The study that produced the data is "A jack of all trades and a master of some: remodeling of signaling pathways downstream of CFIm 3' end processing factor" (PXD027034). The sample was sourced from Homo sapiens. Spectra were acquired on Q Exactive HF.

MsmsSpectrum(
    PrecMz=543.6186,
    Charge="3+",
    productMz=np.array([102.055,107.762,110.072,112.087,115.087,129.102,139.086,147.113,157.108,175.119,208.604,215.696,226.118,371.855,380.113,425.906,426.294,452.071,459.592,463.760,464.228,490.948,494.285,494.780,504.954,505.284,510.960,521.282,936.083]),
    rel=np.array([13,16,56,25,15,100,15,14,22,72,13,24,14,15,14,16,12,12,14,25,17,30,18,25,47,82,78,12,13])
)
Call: no reliable match